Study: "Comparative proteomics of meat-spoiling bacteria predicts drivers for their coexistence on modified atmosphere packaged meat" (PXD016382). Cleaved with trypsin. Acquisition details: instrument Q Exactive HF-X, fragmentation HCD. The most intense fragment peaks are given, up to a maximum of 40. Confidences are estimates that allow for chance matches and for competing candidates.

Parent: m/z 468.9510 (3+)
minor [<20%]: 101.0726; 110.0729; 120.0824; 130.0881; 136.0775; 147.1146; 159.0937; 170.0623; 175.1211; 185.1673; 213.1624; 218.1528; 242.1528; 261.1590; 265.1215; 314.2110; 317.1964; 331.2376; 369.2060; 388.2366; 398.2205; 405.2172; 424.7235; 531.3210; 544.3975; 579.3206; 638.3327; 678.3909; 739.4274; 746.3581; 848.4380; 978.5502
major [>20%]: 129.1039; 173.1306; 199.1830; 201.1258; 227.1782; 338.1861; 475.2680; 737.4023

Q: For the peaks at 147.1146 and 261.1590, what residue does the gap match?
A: Spacing 114.0444 -> asparagine (N), residue mass 114.0429.

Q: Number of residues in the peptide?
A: Its length is 12 residues.

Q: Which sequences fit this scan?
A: {"TVLILQPELHNK": 0.99}

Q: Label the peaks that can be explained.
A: 147.1146 = y1, 261.1590 = y2, 398.2205 = y3, 737.4023 = y6, 369.2060 = y6^2, 978.5502 = y8, 201.1258 = b2, 314.2110 = b3, 129.1039 = y1-18, 130.0881 = y1-17, 848.4380 = y7-17, 424.7235 = y7-17^2, 173.1306 = a2, 185.1673 = int. VL-28, 199.1830 = int. LI-28, 213.1624 = int. VL, 227.1782 = int. LI, 242.1528 = int. LQ, 101.0726 = imm(Q), 110.0729 = imm(H)

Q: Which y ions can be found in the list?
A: y1, y2, y3, y6 and y8.

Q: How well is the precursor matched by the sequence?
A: theoretical_mz=468.9452; error=+12.5 ppm.

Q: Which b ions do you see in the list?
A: b2 and b3.